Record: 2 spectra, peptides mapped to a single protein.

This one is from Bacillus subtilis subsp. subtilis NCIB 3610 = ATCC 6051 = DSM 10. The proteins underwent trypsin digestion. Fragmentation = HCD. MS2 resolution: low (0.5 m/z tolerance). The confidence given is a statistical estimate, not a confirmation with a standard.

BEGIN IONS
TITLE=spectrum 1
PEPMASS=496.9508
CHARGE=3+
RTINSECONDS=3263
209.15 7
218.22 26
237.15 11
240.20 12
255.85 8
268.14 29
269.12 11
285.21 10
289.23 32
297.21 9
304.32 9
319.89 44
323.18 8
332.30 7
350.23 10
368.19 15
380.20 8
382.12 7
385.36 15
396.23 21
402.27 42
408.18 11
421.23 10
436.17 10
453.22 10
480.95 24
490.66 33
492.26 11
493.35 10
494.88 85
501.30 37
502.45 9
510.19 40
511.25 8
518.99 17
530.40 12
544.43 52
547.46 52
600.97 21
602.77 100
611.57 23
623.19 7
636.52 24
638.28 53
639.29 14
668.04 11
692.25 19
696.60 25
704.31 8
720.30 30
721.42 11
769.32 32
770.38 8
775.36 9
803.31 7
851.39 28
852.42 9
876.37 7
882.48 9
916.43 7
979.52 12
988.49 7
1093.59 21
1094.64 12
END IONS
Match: PGIQGGPLMHVIAAK
Match confidence: 99%
Runners-up: none found
Peak assignments: y2 (218.22), a3 (240.20), b3 (268.14), y3 (289.23), b7++ (304.32), y6++ (319.89), a4 (368.19), y7++ (385.36), b4 (396.23), y4 (402.27), y12+++ (408.18), b5-NH3 (436.17), b5 (453.22), b6-H2O (492.26), b10++ (494.88), y5 (501.30), y5 isotope (502.45), b6 (510.19), b6 isotope (511.25), y10++ (518.99), b11++ (544.43), y11++ (547.46), b12++ (600.97), y12++ (611.57), b13++ (636.52), y6 (638.28), y6 isotope (639.29), y13++ (668.04), y14++ (696.60), b8 (720.30), b8 isotope (721.42), y7 (769.32), y7 isotope (770.38), b9 (851.39), b9 isotope (852.42), y8 (882.48), y9 (979.52), b10 (988.49), y11 (1093.59), y11 isotope (1094.64)

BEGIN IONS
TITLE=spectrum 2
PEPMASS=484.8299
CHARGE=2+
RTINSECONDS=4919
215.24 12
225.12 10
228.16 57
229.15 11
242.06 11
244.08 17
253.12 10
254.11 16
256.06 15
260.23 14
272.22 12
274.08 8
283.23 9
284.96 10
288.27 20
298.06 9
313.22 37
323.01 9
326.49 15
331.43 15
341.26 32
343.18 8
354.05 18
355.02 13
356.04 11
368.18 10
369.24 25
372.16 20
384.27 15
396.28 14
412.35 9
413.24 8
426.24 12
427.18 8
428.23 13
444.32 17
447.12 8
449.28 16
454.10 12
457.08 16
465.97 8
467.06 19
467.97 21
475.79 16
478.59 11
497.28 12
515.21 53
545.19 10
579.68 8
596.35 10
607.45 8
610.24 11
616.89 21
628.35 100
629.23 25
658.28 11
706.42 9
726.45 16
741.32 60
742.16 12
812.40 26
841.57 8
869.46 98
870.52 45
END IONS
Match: VGAIIALALK
Match confidence: 99%
Runners-up: none found
Peak assignments: b3 (228.16), y2-H2O (242.06), y2 (260.23), y3-H2O or a4 (313.22), b4-H2O (323.01), b4 (341.26), y4-H2O or a5 (426.24), y4 (444.32), b5 (454.10), precursor-H2O++ (475.79), y5 (515.21), y6 (628.35), y6 isotope (629.23), y7 (741.32), y7 isotope (742.16), y8 (812.40), y9 (869.46), y9 isotope (870.52)

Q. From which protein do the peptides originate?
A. Serine hydroxymethyltransferase (glyA, P39148).

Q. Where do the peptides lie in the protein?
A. PGIQGGPLMHVIAAK (252-266), VGAIIALALK (376-385).

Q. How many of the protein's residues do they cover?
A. 25 of 415 residues; coverage 6%.